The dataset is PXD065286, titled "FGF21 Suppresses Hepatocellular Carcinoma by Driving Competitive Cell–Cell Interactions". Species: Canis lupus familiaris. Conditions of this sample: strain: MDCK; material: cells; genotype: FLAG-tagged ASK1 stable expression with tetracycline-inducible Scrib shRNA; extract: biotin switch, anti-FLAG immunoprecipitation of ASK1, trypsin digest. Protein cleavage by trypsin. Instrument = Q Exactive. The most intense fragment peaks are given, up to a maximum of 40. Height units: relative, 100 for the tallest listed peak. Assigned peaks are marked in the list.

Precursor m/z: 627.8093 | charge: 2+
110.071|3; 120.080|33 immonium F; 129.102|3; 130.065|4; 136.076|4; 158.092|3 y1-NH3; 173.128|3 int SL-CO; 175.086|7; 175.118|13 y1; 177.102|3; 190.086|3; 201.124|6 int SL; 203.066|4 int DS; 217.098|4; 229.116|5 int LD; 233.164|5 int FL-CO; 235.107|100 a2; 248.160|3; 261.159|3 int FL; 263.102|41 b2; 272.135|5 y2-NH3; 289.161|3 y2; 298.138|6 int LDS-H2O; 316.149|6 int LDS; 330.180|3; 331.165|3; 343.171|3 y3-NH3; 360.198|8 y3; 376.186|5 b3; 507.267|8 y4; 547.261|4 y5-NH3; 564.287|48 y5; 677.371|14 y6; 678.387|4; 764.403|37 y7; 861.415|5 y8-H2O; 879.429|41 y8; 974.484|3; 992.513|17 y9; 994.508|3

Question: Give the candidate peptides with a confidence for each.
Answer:
* DFLDSLGFANR (confidence 0.99)